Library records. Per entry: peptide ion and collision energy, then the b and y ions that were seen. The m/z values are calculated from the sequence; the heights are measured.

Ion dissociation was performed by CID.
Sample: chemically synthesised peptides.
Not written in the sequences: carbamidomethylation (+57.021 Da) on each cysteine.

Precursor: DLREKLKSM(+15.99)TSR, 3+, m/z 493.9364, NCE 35
175.119:168 y1+
182.103:8 y3++
193.113:3 b3++
229.118:79 b2+
262.151:51 y2+
299.137:49 y5++
321.682:29 b5++
363.184:231 y6++
363.199:231 y3+
378.224:316 b6++
385.219:529 b3+
419.726:561 y7++
442.272:999 b7++
483.774:410 y8++
485.788:494 b8++
510.234:128 y4+
514.262:110 b4+
548.295:78 y9++
559.305:39 b9++
597.266:633 y5+
609.829:92 b10++
626.346:354 y10++
642.357:205 b5+
653.345:154 b11++
725.361:116 y6+
755.441:249 b6+
838.445:22 y7+
883.536:42 b7+
966.540:1 y8+
1095.583:1 y9+

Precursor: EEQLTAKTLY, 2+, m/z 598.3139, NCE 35
182.081:418 y1+
259.092:59 b2+
295.165:176 y2+
298.176:4 y5++
387.151:133 b3+
396.213:169 y3+
400.711:8 b7++
405.242:1 y7++
451.235:70 b8++
469.271:141 y8++
500.235:173 b4+
507.777:522 b9++
524.308:570 y4+
533.793:20 y9++
595.345:1 y5+
601.283:9 b5+
672.320:217 b6+
696.393:999 y6+
800.415:105 b7+
809.477:346 y7+
901.463:270 b8+
937.535:130 y8+
1014.547:981 b9+
1066.578:1 y9+

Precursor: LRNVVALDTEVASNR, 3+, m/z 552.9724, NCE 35
175.119:14 y1+
224.119:4 y4++
242.156:3 b4++
270.192:11 b2+
273.653:47 y5++
289.162:151 y2+
291.690:13 b5++
327.208:29 b6++
338.175:17 y6++
376.194:695 y3+
383.750:138 b7++
384.235:138 b3+
388.698:67 y7++
441.264:149 b8++
446.212:62 y8++
447.231:958 y4+
483.304:75 b4+
491.788:243 b9++
502.754:46 y9++
538.273:27 y10++
546.299:354 y5+
556.309:115 b10++
582.372:186 b5+
605.843:999 b11++
637.341:7 y12++
641.362:461 b12++
653.409:220 b6+
675.342:195 y6+
684.878:338 b13++
741.899:82 b14++
766.493:237 b7+
772.413:3 y14++
776.390:76 y7+
881.520:89 b8+
891.417:77 y8+
982.568:32 b9+
1004.501:6 y9+
1075.538:6 y10+
1111.611:67 b10+

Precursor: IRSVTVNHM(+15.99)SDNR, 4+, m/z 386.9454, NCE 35
175.119:7 y1+
179.116:1 b3++
202.598:2 y3++
228.650:102 b4++
246.114:3 y4++
270.192:98 b2+
279.174:344 b5++
289.162:94 y2+
297.124:23 y7+++
303.175:10 b8+++
319.632:250 y5++
328.708:85 b6++
330.147:190 y8+++
352.187:29 b9+++
357.224:45 b3+
363.830:349 y9+++
381.198:51 b10+++
396.852:6 y10+++
404.189:17 y3+
419.540:54 b11+++
425.863:14 y11+++
445.183:999 y7++
454.259:19 b8++
456.293:211 b4+
457.554:93 b12+++
477.897:46 y12+++
491.221:40 y4+
494.717:635 y8++
527.777:10 b9++
545.241:812 y9++
557.341:146 b5+
594.775:1 y10++
628.806:3 b11++
638.256:16 y5+
638.291:16 y11++
656.409:5 b6+
770.452:1 b7+
889.358:1 y7+

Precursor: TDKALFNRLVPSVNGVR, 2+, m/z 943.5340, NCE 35
274.187:1 y2+
331.209:6 y3+
345.177:2 b3+
414.240:1 y8++
416.214:5 b4+
445.252:5 y4+
529.298:7 b5+
530.301:2 b9++
544.320:6 y5+
548.833:5 y10++
579.835:2 b10++
605.854:6 y11++
628.362:4 b11++
631.352:5 y6+
676.366:10 b6+
679.389:11 y12++
721.412:5 b13++
728.405:124 y7+
735.931:14 y13++
771.449:21 y14++
778.433:6 b14++
790.409:5 b7+
806.944:5 b15++
827.473:242 y8+
835.497:999 y15++
856.478:6 b16++
893.010:12 y16++
940.557:1 y9+
946.510:4 b8+
1059.595:14 b9+
1096.659:8 y10+
1158.663:88 b10+
1210.702:2 y11+
1255.716:4 b11+
1342.748:4 b12+
1357.770:2 y12+
1441.816:7 b13+
1470.854:1 y13+
1555.859:6 b14+
1612.881:4 b15+
1669.986:1 y15+
1711.949:29 b16+

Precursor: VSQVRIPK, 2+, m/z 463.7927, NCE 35
147.113:25 y1+
187.108:67 b2+
244.166:385 y2+
257.179:3 y4++
285.672:3 b5++
306.713:4 y5++
315.166:58 b3+
342.214:35 b6++
357.250:70 y3+
370.742:456 y6++
390.740:94 b7++
414.235:999 b4+
414.259:999 y7++
513.351:262 y4+
570.336:191 b5+
612.419:395 y5+
683.420:871 b6+
740.478:309 y6+
780.473:23 b7+
827.510:185 y7+

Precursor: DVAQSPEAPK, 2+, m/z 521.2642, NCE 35
147.113:1 y1+
215.103:479 b2+
244.166:315 y2+
271.153:3 y5++
286.140:261 b3+
315.203:102 y3+
378.698:58 y7++
414.198:999 b4+
414.217:999 y8++
444.245:10 y4+
463.751:23 y9++
501.230:223 b5+
541.298:400 y5+
598.283:6 b6+
628.330:999 y6+
727.326:66 b7+
756.389:422 y7+
798.363:346 b8+
827.426:827 y8+
895.416:10 b9+
926.494:1 y9+

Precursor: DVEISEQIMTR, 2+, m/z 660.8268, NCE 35
215.103:121 b2+
276.167:324 y2+
344.145:425 b3+
389.200:21 y6++
407.207:476 y3+
457.229:313 b4+
489.258:24 y8++
520.291:248 y4+
544.261:226 b5+
553.779:359 y9++
603.313:65 y10++
648.350:253 y5+
673.304:28 b6+
777.392:241 y6+
801.362:166 b7+
864.424:999 y7+
914.447:394 b8+
977.508:390 y8+
1045.487:455 b9+
1106.551:179 y9+
1146.535:157 b10+

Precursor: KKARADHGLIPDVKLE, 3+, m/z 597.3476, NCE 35
195.123:11 y3++
257.197:4 b2+
261.145:52 y2+
278.190:9 b5++
302.171:3 y5++
328.234:7 b3+
335.703:28 b6++
350.697:46 y6++
389.239:25 y3+
404.233:60 b7++
407.239:26 y7++
432.744:49 b8++
463.781:13 y8++
484.335:26 b4+
488.308:194 y4+
489.286:276 b9++
492.292:14 y9++
545.828:999 b10++
555.373:49 b5+
560.822:111 y10++
603.335:20 y5+
618.335:3 y11++
651.867:471 b12++
670.399:91 b6+
700.388:516 y6+
701.402:313 b13++
765.449:215 b14++
767.423:66 y14++
807.458:16 b7+
813.472:105 y7+
821.991:246 b15++
831.470:257 y15++
864.480:5 b8+
926.556:14 y8+
977.564:19 b9+
983.577:21 y9+
1090.648:36 b10+
1120.636:16 y10+
1235.663:3 y11+

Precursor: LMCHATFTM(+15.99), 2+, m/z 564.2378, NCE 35
166.053:341 y1+
245.132:182 b2+
267.101:763 y2+
307.133:9 b5++
362.160:15 y6++
405.162:80 b3+
414.169:615 y3+
431.191:173 b7++
442.175:70 y7++
481.715:305 b8++
507.696:105 y8++
515.217:277 y4+
542.221:302 b4+
586.254:109 y5+
613.258:254 b5+
714.306:916 b6+
723.313:89 y6+
861.375:999 b7+
883.344:528 y7+
962.422:992 b8+
1014.384:46 y8+